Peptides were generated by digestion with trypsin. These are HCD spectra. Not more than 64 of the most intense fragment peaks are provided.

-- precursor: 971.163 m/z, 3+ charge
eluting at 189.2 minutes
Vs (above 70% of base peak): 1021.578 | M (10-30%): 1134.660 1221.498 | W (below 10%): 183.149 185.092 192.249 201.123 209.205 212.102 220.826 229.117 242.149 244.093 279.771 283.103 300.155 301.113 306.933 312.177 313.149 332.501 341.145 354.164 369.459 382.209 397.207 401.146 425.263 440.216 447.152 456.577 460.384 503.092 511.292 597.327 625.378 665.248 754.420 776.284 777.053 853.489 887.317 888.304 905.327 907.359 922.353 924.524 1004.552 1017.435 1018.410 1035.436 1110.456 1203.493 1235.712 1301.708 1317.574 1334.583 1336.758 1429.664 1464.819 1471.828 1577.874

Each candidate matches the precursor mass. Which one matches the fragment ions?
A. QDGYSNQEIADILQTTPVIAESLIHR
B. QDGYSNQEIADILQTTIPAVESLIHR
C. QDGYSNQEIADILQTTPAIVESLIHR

B (QDGYSNQEIADILQTTIPAVESLIHR).

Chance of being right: 0.99
Peak labels: {"y2+ +HR": 312.177, "y3+ +I": 425.263, "y5+ +SL": 625.378, "y6+ +E": 754.420, "y7+ +V": 853.489, "y8+ +A": 924.524, "y9+ +P": 1021.578, "y9++": 511.292, "y10+ +I": 1134.660, "y11+ +T": 1235.712, "y12+ +T": 1336.758, "y13+ +Q": 1464.819, "b2+ +QD": 244.093, "b3+ +G": 301.113, "b6+ +YSN": 665.248, "b8+ +QE": 922.353, "b9+ +I": 1035.436, "b11+ +AD": 1221.498, "b12+ +I": 1334.583, "y9-NH3+": 1004.552, "b3-H2O+": 283.103, "b4-NH3+": 447.152, "b7-NH3+": 776.284, "b8-NH3+": 905.327, "b9-H2O+": 1017.435, "b9-NH3+": 1018.410, "b11-H2O+": 1203.493, "b13-H2O+": 1429.664, "internal SL": 201.123, "internal DI": 229.117, "internal LQ": 242.149, "internal IAD": 300.155, "internal PAVE": 397.207, "internal PAVESL": 597.327}